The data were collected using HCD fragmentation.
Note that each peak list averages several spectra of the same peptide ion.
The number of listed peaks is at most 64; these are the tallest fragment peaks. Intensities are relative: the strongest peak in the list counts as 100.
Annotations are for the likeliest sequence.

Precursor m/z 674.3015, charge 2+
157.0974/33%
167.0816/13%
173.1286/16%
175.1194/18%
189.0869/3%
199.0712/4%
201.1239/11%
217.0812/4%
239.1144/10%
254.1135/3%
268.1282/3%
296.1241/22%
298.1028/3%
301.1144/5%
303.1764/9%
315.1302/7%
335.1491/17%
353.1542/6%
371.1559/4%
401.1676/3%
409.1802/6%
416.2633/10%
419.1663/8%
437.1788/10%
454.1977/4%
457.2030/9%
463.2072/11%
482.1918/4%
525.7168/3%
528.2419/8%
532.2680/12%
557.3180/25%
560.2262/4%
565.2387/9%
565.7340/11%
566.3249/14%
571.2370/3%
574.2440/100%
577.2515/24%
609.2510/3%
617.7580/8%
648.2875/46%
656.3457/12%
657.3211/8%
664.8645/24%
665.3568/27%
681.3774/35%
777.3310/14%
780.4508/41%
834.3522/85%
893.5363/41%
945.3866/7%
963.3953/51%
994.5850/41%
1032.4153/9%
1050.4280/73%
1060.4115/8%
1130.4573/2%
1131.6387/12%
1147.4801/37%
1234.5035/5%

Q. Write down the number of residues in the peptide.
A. 12 residues.

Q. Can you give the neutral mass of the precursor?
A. 1346.588 Da, calculated as (m/z − 1.00728) × 2.

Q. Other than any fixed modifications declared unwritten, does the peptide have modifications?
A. Yes. Modification list: carbamidomethylation on C11.

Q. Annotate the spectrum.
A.
ion	m/z
a2	173.1286
y1	175.1194
int SE-CO	189.0869
int SE-H2O	199.0712
b2	201.1239
int SE	217.0812
int EAN	315.1302
y2	335.1491
int PSEG	371.1559
int SPSE	401.1676
y3	463.2072
y9^2	525.7168
y4-NH3	560.2262
y10-H2O^2	565.2387
y10-NH3^2	565.7340
int PSEGEA	571.2370
y10^2	574.2440
y4	577.2515
y11-NH3^2	609.2510
y11^2	617.7580
y5	648.2875
y6	777.3310
y7	834.3522
y8-H2O	945.3866
y8	963.3953
y9-H2O	1032.4153
y9	1050.4280
y10-NH3	1130.4573
y10	1147.4801
y11	1234.5035

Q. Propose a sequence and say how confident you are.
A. ISPSEGEANQC[Carbamidomethyl]R - confident

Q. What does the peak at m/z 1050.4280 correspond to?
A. It is y9 at m/z 1050.4280: the last 9 residues (SEGEANQCR), charge 1+.